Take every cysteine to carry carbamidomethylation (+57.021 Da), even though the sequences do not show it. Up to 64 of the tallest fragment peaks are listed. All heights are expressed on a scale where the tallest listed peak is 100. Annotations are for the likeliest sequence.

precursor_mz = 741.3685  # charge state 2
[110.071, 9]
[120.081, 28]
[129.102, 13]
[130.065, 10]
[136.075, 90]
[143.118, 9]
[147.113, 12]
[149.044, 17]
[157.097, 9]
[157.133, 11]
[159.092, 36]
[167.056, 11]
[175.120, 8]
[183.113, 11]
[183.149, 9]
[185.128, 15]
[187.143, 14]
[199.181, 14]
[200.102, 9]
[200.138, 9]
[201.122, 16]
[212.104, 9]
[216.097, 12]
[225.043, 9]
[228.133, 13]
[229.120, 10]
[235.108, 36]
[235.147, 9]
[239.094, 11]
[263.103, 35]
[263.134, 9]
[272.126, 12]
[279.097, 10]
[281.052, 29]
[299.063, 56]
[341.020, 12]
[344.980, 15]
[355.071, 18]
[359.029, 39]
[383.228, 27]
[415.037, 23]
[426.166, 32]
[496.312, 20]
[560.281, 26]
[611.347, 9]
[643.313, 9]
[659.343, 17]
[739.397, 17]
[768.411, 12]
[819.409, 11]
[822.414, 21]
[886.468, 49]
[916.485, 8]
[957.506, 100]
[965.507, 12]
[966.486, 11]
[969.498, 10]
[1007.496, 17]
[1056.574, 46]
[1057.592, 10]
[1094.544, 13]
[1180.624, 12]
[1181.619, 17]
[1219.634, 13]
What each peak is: 185.128 is y1 +R(+10) | 383.228 is y3 +PT | 496.312 is y4 +L | 739.397 is y6 +QD | 886.468 is y7 +F | 957.506 is y8 +A | 1056.574 is y9 +V | 1219.634 is y10 +Y | 263.103 is b2 +DF | 426.166 is b3 +Y | 235.108 is a2 | 201.122 is DL-CO internal | 229.120 is DL internal | 120.081 is Imm-F | 136.075 is Imm-Y
Best candidate: DFYVAFQDLPTR(+10)
Confidence: 0.99
Monoisotopic mass: 1480.7226 Da | Precursor mass error: -0.1 ppm | Matched intensity: 43% | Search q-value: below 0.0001 | From protein: DNA replication licensing factor MCM6 (MCM6, Q14566) | Protein positions: 109-120 | Species: Homo sapiens | Observed mass: 1480.722 Da | Order not shown by the fragments: D1-F2, Q7-D8, P10-T11

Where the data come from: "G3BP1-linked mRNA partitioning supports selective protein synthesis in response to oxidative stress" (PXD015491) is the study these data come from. Sample from Homo sapiens. Proteins were digested with trypsin. The instrument was Orbitrap Fusion Lumos, and the fragmentation method was HCD.